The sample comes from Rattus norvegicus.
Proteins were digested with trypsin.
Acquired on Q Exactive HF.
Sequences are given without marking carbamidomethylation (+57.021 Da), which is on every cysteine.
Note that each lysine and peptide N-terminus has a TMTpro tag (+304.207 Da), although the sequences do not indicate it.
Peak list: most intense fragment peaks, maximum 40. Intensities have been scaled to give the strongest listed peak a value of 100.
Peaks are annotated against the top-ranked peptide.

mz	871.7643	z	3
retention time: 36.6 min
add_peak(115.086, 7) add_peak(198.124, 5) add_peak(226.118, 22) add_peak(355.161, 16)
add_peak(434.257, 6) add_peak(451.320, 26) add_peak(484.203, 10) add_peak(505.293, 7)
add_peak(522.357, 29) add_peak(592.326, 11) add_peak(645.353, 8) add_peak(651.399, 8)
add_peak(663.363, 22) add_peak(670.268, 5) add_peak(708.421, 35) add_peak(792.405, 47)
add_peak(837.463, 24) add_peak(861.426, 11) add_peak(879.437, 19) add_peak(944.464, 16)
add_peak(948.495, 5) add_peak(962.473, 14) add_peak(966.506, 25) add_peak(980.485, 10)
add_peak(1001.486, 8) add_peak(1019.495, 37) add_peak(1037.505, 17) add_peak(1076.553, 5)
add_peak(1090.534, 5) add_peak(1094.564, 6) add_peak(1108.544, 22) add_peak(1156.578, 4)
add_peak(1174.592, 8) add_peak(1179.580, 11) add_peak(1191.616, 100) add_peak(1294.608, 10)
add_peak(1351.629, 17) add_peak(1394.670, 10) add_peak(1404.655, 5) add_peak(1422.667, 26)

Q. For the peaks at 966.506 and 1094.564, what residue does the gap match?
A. Gap 128.058: glutamine (Q), residue mass 128.059.

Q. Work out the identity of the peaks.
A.
mz,ion
198.124,internal PQ-CO
226.118,internal PQ
355.161,internal PQE
434.257,b1
451.320,y1
484.203,internal PQEE
505.293,b2
522.357,y2
592.326,b3
645.353,b4-H2O
651.399,y3
663.363,b4
670.268,internal PQEEGE
708.421,y4
792.405,b5
837.463,y5
861.426,b6-H2O
879.437,b6
948.495,y6-H2O
962.473,b7-H2O
966.506,y6
980.485,b7
1019.495,b8-H2O
1037.505,b8
1076.553,y7-H2O
1094.564,y7
1108.544,b9
1174.592,y8-NH3
1179.580,b10
1191.616,y8
1294.608,b11
1351.629,b12
1394.670,a13
1404.655,b13-H2O
1422.667,b13

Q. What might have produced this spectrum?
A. EASAESTGAADGAPQEEGEAK
Confidence: 0.99

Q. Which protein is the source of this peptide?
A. Brain acid soluble protein 1 (Basp1, Q05175), residues 125 to 145.

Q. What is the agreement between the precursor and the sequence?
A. Calculation gives m/z 871.7639, hence an error of +0.5 ppm.

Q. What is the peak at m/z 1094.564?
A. For m/z 1094.564, the assignment is y7: the last 7 residues (QEEGEAK), charge 1+.

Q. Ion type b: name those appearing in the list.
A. b1, b2, b3, b4, b5, b6, b7, b8, b9, b10, b11, b12 and b13.